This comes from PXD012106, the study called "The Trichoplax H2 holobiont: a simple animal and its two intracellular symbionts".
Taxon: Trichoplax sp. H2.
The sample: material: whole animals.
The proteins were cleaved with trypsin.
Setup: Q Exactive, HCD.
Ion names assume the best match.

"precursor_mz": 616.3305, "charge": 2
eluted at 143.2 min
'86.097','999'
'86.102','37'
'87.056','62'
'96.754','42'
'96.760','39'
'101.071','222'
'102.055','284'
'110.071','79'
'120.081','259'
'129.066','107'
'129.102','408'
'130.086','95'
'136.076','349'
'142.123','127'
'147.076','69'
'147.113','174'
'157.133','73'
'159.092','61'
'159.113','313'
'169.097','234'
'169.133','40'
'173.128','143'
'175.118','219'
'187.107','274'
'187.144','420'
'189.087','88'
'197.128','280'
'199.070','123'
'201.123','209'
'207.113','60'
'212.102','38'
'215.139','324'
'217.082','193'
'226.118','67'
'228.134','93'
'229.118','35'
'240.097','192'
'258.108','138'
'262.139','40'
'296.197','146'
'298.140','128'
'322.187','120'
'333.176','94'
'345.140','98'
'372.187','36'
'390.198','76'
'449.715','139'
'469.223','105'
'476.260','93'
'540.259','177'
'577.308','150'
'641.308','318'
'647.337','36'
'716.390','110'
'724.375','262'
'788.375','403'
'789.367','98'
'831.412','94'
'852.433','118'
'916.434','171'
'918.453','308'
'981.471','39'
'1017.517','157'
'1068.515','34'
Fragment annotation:
86.10  Imm-L/I
87.06  Imm-N
101.07  Imm-Q
129.10  y1-18
130.09  y1-17
147.11  y1
187.14  a2
197.13  b2-18
215.14  b2
262.14  y2
296.20  b3-18
372.19  y3-18
390.20  y3
716.39  y6
831.41  y7
918.45  y8
1017.52  y9
1068.52  b10-17
Matches:
1. LTVSDLNVQDK, probability 99%
Mods: none
Chemical formula: C52H90N14O20
Calculated mass: 1230.6456 Da
Explained intensity: 38%
Cleavages seen: 7 of 10
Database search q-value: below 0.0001
Measured neutral mass: 1230.646 Da
Residues the ladder does not order: L1-T2, L6-V8
Probably mixed in: VSEQFTAM[Oxidation]FR [z=2] - y1 175.12, b2 187.11, y2 322.19, y3 469.22, y4 540.26, y5 641.31, y6 788.38, y7 916.43